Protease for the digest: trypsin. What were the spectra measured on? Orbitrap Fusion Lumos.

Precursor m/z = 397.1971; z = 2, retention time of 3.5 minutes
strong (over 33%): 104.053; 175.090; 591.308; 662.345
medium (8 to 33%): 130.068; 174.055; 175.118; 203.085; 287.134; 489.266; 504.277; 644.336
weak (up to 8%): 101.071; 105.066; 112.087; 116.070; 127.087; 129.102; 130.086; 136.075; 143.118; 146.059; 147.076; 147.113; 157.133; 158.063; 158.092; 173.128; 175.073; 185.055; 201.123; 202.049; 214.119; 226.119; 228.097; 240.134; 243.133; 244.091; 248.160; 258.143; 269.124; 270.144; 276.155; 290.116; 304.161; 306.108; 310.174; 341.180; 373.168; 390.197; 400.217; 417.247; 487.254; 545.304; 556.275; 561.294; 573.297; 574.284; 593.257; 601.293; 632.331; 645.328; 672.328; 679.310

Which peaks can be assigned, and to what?
y1 +R = 175.118; y2 +E = 304.161; y3 +I = 417.247; y4 +S = 504.277; y5 +S = 591.308; y6 +A = 662.345; b2 +MA = 203.085; b3 +S = 290.116; y1-NH3 = 158.092; y2-NH3 = 287.134; y3-NH3 = 400.217; y4-NH3 = 487.254; y5-H2O = 573.297; y5-NH3 = 574.284; y6-H2O = 644.336; a2 = 175.090; internal SI-CO = 173.128; internal SI = 201.123; internal IE = 243.133; immonium M = 104.053; immonium R-NH3 = 112.087

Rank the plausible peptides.
MASSIER
Probability: 85%
Competing matches: MASSLER, 15%
These differ only by I and L, which have the same mass.

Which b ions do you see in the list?
b2 and b3.

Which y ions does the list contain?
y1, y2, y3, y4, y5 and y6.

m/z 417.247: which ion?
The peak at m/z 417.247 is y3: the last 3 residues (IER), charge 1+.